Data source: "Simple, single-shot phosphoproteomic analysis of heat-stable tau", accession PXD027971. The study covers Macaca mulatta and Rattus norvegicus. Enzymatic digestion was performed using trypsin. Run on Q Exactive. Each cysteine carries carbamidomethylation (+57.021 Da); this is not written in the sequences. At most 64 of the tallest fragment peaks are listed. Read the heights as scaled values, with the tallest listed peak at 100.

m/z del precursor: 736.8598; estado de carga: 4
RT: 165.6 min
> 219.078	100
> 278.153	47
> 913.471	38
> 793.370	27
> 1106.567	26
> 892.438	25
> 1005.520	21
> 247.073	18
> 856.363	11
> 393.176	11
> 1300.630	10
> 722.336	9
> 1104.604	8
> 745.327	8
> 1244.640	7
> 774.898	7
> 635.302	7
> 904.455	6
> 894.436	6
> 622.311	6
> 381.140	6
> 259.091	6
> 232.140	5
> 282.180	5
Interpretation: DMQGTEEEKAPPALFGHTLVASLEDMK - 90%
PTMs: none; Chemical formula: C127H202N32O44S2; Calculated mass: 2943.3994 Da; Error: +3.6 ppm; Cleavages seen: 11 of 26; Precursor neutral mass: 2943.410 Da
Assigned peaks: 219.078: a2, 278.153: y2, 913.471: y17²⁺, 793.370: y7, 1106.567: y10, 892.438: y8, 1005.520: y9, 247.073: b2, 393.176: y3, 722.336: y6, 635.302: y5, 622.311: y11²⁺, 259.091: int(EE), 282.180: int(PAL)